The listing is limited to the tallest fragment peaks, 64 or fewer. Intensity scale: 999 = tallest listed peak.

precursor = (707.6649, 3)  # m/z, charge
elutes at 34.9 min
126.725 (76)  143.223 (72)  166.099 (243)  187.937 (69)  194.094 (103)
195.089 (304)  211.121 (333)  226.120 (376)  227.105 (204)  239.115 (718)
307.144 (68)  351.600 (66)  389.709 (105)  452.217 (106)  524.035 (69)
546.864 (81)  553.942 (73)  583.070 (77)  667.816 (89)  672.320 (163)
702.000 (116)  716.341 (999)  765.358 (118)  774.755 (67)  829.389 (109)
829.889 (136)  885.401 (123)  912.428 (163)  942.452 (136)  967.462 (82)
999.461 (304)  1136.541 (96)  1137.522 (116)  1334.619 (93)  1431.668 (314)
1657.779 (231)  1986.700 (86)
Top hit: HTPQPEPPTHSFAEEFNR (90%)
Elemental formula: C94H133N27O30 | Theoretical neutral mass: 2119.9712 Da | Precursor mass error: +0.8 ppm | Intensity explained: 70% | Cleavages seen: 7 of 17 | Source protein: Eukaryotic translation initiation factor 4 gamma 3 isoform X1 (LOC113495640, A0A7E5VPR5) | Protein positions: 364-381 | Species: Trichoplusia ni | Observed mass: 2119.973 Da
Assignments: a2 = 211.121; internal PQ = 226.120; internal PE = 227.105; b2 = 239.115; internal PQPE = 452.217; y11²⁺ = 667.816; b6-H2O = 672.320; parent-NH3³⁺ = 702.000; y12²⁺ = 716.341; y6 = 765.358; y14²⁺ = 829.389; y14²⁺ isotope = 829.889; y7 = 912.428; b9-H2O = 967.462; y8 = 999.461; y11 = 1334.619; y12 = 1431.668; y14 = 1657.779

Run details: Taxon: Trichoplusia ni. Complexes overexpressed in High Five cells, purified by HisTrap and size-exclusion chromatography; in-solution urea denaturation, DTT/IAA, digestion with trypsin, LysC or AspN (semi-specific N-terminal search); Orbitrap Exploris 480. Sample conditions: strain: High Five cells; material: purified recombinant human UBR4/KCMF1/CALM1 complex with copurified insect proteins; extract: HisTrap affinity and size-exclusion purification. Proteins were proteolysed with trypsin. MS2 spectra: HCD, acquired on Orbitrap Exploris 480.